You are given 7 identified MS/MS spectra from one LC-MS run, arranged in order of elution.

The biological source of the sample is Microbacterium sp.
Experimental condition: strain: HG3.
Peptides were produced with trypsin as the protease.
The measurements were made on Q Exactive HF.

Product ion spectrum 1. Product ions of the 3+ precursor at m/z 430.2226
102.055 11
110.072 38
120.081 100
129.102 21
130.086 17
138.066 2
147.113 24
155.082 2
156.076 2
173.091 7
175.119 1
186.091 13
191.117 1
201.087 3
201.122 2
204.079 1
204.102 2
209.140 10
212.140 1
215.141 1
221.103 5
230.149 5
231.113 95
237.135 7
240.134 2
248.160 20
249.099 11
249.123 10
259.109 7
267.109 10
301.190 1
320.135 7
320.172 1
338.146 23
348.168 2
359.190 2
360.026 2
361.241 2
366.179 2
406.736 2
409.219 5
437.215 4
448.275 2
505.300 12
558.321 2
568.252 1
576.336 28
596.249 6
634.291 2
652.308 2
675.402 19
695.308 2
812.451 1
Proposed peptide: EFAEHVAGSLTK
Chance of being right: 99%
Runners-up: none close
Fragment assignments:
y1	147.11
y2	248.16
y3	361.24
y4	448.28
y5	505.30
y6	576.34
y7	675.40
y8	812.45
y8++	406.74
y1-H2O	129.10
y1-NH3	130.09
y2-H2O	230.15
y6-H2O	558.32
b2-H2O	259.11
b5-H2O	596.25
b6-H2O	695.31
b6-H2O++	348.17
a1	102.06
a2	249.12
internal AE-CO	173.09
internal AE	201.09
internal SL	201.12
internal HV-CO	209.14
internal LT	215.14
internal HV	237.14
internal EH-H2O	249.10
internal EH	267.11
internal AEH-H2O	320.14
internal AEH	338.15
internal GSLT	359.19
internal EHV	366.18
internal AEHV	437.22
immonium H	110.07
immonium F	120.08

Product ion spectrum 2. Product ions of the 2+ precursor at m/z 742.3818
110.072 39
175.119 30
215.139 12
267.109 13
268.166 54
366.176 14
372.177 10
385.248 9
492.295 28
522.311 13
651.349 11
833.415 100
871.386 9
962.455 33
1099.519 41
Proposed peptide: ATIVHEPEDAFVR
Chance of being right: 90%
Runners-up: none close
Fragment assignments:
y1	175.12
y4	492.30
y7	833.42
y8	962.46
y9	1099.52
b4	385.25
b5	522.31
b6	651.35
b3-H2O	268.17
internal TI	215.14
internal HE	267.11
internal VHE	366.18
immonium H	110.07

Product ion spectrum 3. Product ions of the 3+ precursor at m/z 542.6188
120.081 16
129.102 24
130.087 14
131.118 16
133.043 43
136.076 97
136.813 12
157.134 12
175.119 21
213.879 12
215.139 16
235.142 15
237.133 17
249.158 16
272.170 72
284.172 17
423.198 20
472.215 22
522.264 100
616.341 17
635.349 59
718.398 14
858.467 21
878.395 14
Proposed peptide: HVDAVILC[+57.0215]TGYLHK
Chance of being right: 90%
Runners-up: none close
Fragment assignments:
y2	284.17
y6	718.40
b2	237.13
b4	423.20
b5	522.26
b6	635.35
y1-H2O	129.10
y1-NH3	130.09
immonium C(cam)	133.04
immonium Y	136.08

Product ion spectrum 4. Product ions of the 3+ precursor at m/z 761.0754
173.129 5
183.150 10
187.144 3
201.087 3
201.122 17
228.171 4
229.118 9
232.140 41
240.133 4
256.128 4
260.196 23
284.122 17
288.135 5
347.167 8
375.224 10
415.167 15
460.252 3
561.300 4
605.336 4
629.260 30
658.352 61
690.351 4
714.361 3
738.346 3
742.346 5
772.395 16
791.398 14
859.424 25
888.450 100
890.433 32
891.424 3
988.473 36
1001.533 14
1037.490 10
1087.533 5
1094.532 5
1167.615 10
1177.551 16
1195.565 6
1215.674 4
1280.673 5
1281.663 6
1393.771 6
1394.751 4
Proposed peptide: KVTVVDHADTTLLPGEMVDLK
Chance of being right: 90%
Runners-up: none close
Fragment assignments:
y2	260.20
y3	375.22
y5	605.34
y7	791.40
y8	888.45
y9	1001.53
y11	1215.67
b2	228.17
b12	1280.67
b13	1393.77
internal PGE	284.12
internal PGEM	415.17
internal PGEMVD	629.26
Likely interfering peptide: KFAEDVAEFGTVESNPTIDGR (3+), giving y2 232.14, y3 347.17, y4 460.25, y5 561.30, y6 658.35, b6 690.35, y7 772.40, y8 859.42, y9 988.47, b9 1037.49, y10 1087.53, b11 1195.57

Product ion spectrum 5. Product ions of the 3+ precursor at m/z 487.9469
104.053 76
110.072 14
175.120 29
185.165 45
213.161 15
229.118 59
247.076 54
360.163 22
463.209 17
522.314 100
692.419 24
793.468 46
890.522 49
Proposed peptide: MDLVLPTGLPLHR
Chance of being right: 99%
Runners-up: none close
Fragment assignments:
y1	175.12
y4	522.31
y6	692.42
y7	793.47
y8	890.52
b2	247.08
b3	360.16
internal LV-CO	185.17
internal LV	213.16
internal DL	229.12
immonium M	104.05
immonium H	110.07

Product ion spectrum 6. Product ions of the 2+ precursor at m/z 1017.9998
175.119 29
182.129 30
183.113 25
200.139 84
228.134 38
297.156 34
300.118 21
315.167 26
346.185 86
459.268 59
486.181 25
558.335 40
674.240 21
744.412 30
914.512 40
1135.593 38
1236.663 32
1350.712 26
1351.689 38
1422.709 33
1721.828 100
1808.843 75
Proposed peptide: QVSPSDADTGYGLWVLGNR
Chance of being right: 90%
Runners-up: none close
Fragment assignments:
y1	175.12
y3	346.19
y4	459.27
y5	558.34
y6	744.41
y8	914.51
b2	228.13
b3	315.17
b3-H2O	297.16
a2	200.14
internal PSD	300.12
internal PSDAD	486.18

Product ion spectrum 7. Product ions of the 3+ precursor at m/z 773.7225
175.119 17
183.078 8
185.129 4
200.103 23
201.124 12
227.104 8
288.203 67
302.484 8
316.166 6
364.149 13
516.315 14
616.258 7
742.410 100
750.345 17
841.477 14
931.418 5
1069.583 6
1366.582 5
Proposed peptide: AQESAEPFAATFDLVPEIDIR
Chance of being right: 90%
Runners-up: none close
Fragment assignments:
y1	175.12
y2	288.20
y4	516.32
y6	742.41
y7	841.48
y9	1069.58
b2	200.10
b6	616.26
b9	931.42
b2-NH3	183.08
internal EP	227.10
internal PFA	316.17
internal TFD	364.15